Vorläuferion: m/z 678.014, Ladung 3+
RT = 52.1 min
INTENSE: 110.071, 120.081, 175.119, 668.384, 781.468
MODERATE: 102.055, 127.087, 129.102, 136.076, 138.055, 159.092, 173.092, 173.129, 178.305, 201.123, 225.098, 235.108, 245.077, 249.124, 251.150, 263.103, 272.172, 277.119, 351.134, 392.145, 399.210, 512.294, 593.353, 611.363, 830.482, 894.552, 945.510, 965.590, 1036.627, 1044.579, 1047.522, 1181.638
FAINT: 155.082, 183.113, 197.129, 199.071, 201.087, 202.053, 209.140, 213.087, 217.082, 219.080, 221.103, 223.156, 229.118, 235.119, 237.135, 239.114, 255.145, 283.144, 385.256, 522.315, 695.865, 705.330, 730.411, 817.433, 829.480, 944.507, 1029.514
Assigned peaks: immonium H at 110.071 | immonium F at 120.081 | y6 at 668.384 | y7 at 781.468 | y1 at 175.119 | y8 at 894.552 | y9 at 965.590 | int LS at 201.123 | y4 at 512.294 | int LS-CO at 173.129 | immonium E at 102.055 | y5 at 611.363 | int DE at 245.077 | y3 at 399.210 | y5-H2O at 593.353 | int SH at 225.098 | int EA-CO at 173.092 | y10 at 1036.627 | int TD at 217.082 | b2-CH4SO at 155.082 | int EA at 201.087 | int TD-H2O at 199.071 | b2 at 219.080 | int LS-H2O at 183.113
Shortlist:
* AM[Oxidation]K[Carbamyl]GFGTDEAAIIGVLSHR (confidence 85%)
* none of these (confidence 15%)
Mods: oxidation on M2 and carbamylation on K3
Chemical formula: C87H142N26O28S
Calculated mass: 2031.0208 Da
Bonds covered: 10 of 18
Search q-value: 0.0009
Protein: Annexin (O3P69_015822, A0AAW0T7Q6)
Protein positions: 255-273
Observed mass: 2031.020 Da
Order not shown by the fragments: A1-M2, K3-E9, S17-H18

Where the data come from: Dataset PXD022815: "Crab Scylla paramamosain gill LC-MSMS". This sample is of Scylla paramamosain origin. Label-free proteomics of mud crab gills to study responses to low (5 ppt) and high (33 ppt) salinity compared with 25 ppt control, after 6 hours and 10 days of exposure. Three individuals per group were sampled. For digestion, trypsin was used. The measurements used Orbitrap Fusion Lumos as the mass spectrometer and HCD for fragmentation.